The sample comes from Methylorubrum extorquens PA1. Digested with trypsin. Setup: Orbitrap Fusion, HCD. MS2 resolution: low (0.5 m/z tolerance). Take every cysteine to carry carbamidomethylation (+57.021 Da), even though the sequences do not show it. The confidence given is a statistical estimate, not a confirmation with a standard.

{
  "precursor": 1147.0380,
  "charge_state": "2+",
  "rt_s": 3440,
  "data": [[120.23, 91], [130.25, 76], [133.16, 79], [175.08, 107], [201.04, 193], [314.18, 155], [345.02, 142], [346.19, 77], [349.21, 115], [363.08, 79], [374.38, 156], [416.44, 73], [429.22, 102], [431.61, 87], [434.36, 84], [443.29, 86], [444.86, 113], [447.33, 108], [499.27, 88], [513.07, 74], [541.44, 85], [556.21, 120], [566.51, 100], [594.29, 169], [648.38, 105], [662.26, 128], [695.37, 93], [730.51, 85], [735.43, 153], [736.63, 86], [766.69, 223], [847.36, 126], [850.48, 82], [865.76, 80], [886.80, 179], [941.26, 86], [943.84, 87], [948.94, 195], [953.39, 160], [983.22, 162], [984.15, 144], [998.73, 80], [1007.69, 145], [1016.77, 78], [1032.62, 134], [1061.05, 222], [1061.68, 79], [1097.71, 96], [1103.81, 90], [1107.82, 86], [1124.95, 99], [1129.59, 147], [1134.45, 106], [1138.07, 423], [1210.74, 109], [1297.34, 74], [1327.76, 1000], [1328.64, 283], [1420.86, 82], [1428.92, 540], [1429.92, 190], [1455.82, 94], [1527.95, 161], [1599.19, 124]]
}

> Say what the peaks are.
1327.76 = y12, 1428.92 = y13, 1138.07 = p-18^2, 1328.64 = y12 iso1, 766.69 = b8, 1061.05 = y20^2, 1429.92 = y13 iso1, 594.29 = b6, 1527.95 = y14, 735.43 = y6, 1129.59 = y10, 847.36 = b9-18, 349.21 = y3, 447.33 = b5, 175.08 = y1, 648.38 = y5, 429.22 = b5-18, 566.51 = a6, 695.37 = b7, 120.23 = imm. F, 943.84 = y8 or y18-18^2, 736.63 = y6 iso1, 850.48 = y16^2, 865.76 = b9, 1016.77 = b20^2

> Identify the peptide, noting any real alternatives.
{"TACGGFTAVTPTGEHASWISSR": "high"}

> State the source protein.
Putative peptidase (KEC54_08320, A0A1P8QWQ3), residues 230 to 251.